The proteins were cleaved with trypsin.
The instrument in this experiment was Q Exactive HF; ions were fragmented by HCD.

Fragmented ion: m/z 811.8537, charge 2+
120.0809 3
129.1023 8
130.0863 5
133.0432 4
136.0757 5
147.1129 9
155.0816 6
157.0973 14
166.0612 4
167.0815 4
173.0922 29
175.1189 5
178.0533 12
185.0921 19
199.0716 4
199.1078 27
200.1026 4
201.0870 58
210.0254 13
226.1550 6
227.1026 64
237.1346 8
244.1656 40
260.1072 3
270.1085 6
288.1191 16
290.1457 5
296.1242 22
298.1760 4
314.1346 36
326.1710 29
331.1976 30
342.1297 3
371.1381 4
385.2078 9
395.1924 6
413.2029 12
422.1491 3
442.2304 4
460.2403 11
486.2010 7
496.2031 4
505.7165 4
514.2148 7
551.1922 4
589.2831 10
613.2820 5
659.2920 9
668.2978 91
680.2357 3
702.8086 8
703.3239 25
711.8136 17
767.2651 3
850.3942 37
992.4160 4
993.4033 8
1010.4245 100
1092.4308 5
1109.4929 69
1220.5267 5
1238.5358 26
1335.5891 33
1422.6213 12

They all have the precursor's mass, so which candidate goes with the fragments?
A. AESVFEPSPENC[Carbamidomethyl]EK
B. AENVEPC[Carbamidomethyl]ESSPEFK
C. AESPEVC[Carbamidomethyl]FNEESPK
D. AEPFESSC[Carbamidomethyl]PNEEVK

Best fit: C

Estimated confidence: 99%
Peak assignments: Imm-F at 120.08, y1-H2O+ at 129.10, y1-NH3+ at 130.09, Imm-C(cam) at 133.04, y1+ at 147.11, internal SP-CO at 157.10, internal SP-H2O at 167.08, a2+ at 173.09, internal SP at 185.09, internal PE-CO at 199.11, b2+ at 201.09, y2-H2O+ at 226.16, internal PE at 227.10, y2+ at 244.17, internal VC[Carbamidomethyl] at 260.11, b3-H2O+ at 270.11, b3+ at 288.12, internal ESP-H2O at 296.12, internal ESP at 314.13, internal PEV at 326.17, y3+ at 331.20, internal SPEV at 413.20, internal C[Carbamidomethyl]FN at 422.15, y4-H2O+ at 442.23, y4+ at 460.24, internal PEVC[Carbamidomethyl] at 486.20, b5-H2O+ at 496.20, y8++ at 505.72, b5+ at 514.21, internal C[Carbamidomethyl]FNE at 551.19, y5+ at 589.28, b6+ at 613.28, y11-H2O++ at 659.29, y11++ at 668.30, y12-H2O++ at 702.81, y6+ at 703.32, y12++ at 711.81, y7+ at 850.39, y8-H2O+ at 992.42, y8-NH3+ at 993.40, y8+ at 1010.42, y9+ at 1109.49, y10-H2O+ at 1220.53, y10+ at 1238.54, y11+ at 1335.59, y12+ at 1422.62